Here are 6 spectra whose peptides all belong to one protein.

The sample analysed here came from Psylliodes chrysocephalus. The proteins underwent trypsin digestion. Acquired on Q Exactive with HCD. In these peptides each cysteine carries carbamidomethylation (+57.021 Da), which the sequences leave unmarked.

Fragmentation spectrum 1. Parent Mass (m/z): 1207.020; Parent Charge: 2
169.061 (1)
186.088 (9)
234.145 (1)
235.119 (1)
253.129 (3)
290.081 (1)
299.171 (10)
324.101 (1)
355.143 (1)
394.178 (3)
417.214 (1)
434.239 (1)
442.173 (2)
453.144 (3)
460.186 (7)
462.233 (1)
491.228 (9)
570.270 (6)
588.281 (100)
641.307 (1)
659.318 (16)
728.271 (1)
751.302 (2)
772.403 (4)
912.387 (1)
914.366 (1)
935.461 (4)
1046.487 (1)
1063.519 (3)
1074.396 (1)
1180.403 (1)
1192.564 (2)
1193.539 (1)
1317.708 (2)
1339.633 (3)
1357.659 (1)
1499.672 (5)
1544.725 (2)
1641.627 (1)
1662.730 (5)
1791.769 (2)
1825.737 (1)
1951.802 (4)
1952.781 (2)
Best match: GQLYCEYCFEQYLAPPCSK
Probability: 0.99
Matched peaks:
169.06,b2-NH3
186.09,b2
234.15,y2
290.08,internal CE
299.17,b3
324.10,internal YC
355.14,internal PPC
394.18,y3
434.24,a4
442.17,internal PPCS
453.14,internal YCE
462.23,b4
491.23,y4
570.27,y5-H2O
588.28,y5
641.31,y6-H2O
659.32,y6
751.30,b6
772.40,y7
914.37,b7
935.46,y8
1046.49,y9-NH3
1063.52,y9
1074.40,b8
1192.56,y10
1339.63,y11
1499.67,y12
1641.63,b12
1662.73,y13
1791.77,y14
1825.74,b14
1951.80,y15

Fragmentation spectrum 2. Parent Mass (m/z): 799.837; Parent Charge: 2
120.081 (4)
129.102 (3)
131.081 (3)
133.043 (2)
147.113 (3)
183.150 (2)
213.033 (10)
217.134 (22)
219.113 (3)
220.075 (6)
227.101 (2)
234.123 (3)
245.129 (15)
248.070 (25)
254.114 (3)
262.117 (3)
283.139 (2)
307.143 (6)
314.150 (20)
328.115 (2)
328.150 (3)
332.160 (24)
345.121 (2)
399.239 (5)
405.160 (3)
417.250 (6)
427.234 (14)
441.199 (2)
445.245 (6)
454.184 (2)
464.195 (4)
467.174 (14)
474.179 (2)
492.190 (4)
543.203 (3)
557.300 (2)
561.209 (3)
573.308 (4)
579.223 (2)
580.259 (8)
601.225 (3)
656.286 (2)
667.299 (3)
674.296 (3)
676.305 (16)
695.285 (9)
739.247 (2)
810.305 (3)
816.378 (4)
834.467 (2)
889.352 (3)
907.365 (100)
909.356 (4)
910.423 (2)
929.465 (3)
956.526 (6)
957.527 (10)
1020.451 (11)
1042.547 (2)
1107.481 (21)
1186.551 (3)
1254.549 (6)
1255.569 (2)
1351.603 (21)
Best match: SCPFSIPDDICCK
Probability: 0.99
Matched peaks:
120.08,imm. F
129.10,y1-H2O
133.04,imm. C(cam)
147.11,y1
217.13,internal PF-CO
220.08,a2
245.13,internal PF
248.07,b2
307.14,y2
314.15,internal PFS-H2O
328.12,internal PDD
332.16,internal PFS
345.12,b3
405.16,internal CPF
441.20,internal IPDD
445.25,internal PFSI
454.18,y7²⁺
464.20,a4
467.17,y3
474.18,b4-H2O
492.19,b4
561.21,b5-H2O
579.22,b5
580.26,y4
601.23,internal PDDIC
667.30,y11-H2O²⁺
674.30,b6-H2O
676.31,y11²⁺
695.29,y5
810.31,y6
889.35,y7-H2O
907.37,y7
1020.45,y8
1107.48,y9
1254.55,y10
1351.60,y11

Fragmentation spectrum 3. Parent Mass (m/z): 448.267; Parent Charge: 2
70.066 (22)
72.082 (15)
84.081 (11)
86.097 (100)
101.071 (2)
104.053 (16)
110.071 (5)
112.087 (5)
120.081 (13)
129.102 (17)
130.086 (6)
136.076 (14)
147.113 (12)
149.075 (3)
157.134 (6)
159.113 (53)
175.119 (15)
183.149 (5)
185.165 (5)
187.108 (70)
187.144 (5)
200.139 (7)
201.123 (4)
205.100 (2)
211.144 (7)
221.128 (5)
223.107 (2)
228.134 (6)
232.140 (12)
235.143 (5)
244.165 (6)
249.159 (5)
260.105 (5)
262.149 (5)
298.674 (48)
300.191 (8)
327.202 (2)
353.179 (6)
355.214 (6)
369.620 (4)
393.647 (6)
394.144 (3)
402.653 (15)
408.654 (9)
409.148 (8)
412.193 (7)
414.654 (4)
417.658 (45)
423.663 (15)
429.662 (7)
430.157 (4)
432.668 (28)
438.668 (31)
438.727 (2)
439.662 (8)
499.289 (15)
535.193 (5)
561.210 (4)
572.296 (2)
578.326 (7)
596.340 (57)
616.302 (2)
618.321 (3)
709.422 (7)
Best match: SVIPPGTPK
Probability: 0.98
Matched peaks:
70.07,imm. P
72.08,imm. V
84.08,imm. K-NH3
86.10,imm. L/I
129.10,y1-H2O
130.09,y1-NH3
147.11,y1
159.11,a2
183.15,internal IP-CO
187.11,b2
211.14,internal IP
244.17,y2
298.67,y6²⁺
300.19,b3
327.20,y3-H2O
353.18,internal PPGT
355.21,y7²⁺
499.29,y5
578.33,y6-H2O
596.34,y6
709.42,y7

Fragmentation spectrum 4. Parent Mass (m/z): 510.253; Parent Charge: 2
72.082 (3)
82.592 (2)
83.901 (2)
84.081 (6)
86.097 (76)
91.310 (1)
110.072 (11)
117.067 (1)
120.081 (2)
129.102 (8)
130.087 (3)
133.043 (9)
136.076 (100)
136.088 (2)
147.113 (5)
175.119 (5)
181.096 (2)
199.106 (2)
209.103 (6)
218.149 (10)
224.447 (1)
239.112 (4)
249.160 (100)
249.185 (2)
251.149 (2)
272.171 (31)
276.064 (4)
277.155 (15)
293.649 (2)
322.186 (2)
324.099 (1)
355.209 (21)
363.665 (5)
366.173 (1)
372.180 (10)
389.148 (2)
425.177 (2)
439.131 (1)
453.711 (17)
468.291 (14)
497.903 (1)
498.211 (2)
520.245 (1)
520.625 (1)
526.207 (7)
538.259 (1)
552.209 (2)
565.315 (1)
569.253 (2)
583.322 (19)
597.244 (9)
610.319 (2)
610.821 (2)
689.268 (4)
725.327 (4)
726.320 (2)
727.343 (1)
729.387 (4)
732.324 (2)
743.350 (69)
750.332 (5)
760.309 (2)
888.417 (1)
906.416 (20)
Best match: LYCDIHAK
Probability: 0.99
Matched peaks:
84.08,imm. K-NH3
86.10,imm. L/I
110.07,imm. H
129.10,y1-H2O
130.09,y1-NH3
133.04,imm. C(cam)
136.08,imm. Y
147.11,y1
209.10,internal HA
218.15,y2
249.16,a2
251.15,internal IH
276.06,internal CD
277.16,b2
322.19,internal IHA
324.10,internal YC
355.21,y3
363.67,y6-NH3²⁺
372.18,y6²⁺
389.15,internal CDI
439.13,internal YCD
453.71,y7²⁺
468.29,y4
526.21,internal CDIH
552.21,b4
565.32,y5-H2O
583.32,y5
726.32,y6-NH3
743.35,y6
906.42,y7

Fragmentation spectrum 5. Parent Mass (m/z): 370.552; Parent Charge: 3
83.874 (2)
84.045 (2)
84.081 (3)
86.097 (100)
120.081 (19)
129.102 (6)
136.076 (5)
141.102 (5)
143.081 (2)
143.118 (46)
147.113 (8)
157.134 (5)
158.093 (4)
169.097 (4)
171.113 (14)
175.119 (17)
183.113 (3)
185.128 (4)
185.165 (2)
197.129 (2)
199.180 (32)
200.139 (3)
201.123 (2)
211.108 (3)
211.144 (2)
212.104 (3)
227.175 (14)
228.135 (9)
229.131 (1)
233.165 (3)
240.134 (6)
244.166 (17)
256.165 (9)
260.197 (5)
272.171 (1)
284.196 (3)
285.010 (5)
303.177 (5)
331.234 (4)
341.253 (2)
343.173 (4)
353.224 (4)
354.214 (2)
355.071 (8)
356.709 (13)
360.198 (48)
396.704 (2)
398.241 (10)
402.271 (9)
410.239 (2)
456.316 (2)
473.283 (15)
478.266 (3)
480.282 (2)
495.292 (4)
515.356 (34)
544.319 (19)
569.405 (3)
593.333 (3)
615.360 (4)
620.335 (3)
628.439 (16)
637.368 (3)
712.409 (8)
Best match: GILNPAAIGGAR
Probability: 0.99
Matched peaks:
86.10,imm. L/I
141.10,internal PA-CO
143.08,internal AA
143.12,a2
157.13,internal AI-CO
158.09,y1-NH3
169.10,internal PA
171.11,b2
175.12,y1
185.13,internal AI
199.18,internal IL-CO
200.14,internal LN-CO
212.10,internal NP
227.18,internal IL
228.14,internal LN
229.13,y2-NH3
240.13,internal PAA
256.17,internal AAI
284.20,b3
303.18,y3
343.17,y4-NH3
356.71,y8²⁺
360.20,y4
398.24,b4
410.24,internal PAAIG
473.28,y5
478.27,b5-NH3
495.29,b5
544.32,y6
615.36,y7
620.34,b7-NH3
637.37,b7
712.41,y8

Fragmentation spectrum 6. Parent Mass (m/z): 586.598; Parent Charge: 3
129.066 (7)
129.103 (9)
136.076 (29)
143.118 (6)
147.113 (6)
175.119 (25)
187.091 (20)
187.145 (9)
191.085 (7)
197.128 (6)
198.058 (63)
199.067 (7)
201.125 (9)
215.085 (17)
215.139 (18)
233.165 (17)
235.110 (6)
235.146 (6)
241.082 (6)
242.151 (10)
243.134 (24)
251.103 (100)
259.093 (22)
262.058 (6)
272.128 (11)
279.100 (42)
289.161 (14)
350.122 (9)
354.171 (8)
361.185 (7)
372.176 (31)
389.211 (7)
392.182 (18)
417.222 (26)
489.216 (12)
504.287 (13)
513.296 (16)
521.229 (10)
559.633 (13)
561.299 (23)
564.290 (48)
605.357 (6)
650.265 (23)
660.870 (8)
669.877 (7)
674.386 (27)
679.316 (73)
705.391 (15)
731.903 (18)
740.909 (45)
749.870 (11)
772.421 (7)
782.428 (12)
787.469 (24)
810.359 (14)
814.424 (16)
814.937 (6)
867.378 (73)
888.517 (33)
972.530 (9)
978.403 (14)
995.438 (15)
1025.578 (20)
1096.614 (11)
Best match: DYIEEIQGMDFQNR
Probability: 0.99
Matched peaks:
136.08,imm. Y
175.12,y1
215.14,internal IE-CO
241.08,internal EE-H2O
242.15,internal IQ
243.13,internal IE
251.10,a2
259.09,internal EE
279.10,b2
289.16,y2
372.18,internal IEE
392.18,b3
417.22,y3
489.22,y8-H2O²⁺
521.23,b4
564.29,y4
650.27,b5
679.32,y5
810.36,y6
867.38,y7
978.40,y8-NH3
995.44,y8
Probable second peptide in the scan: MM[Oxidation]AAELAHTLLSLGER (3+), giving b3 350.12, y3 361.19, y5 561.30, y6 674.39, y7 787.47, y8 888.52, y9 1025.58, y10 1096.61

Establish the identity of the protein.
PDZ and LIM domain protein Zasp (PSYICH_LOCUS8488, A0A9P0CZ39).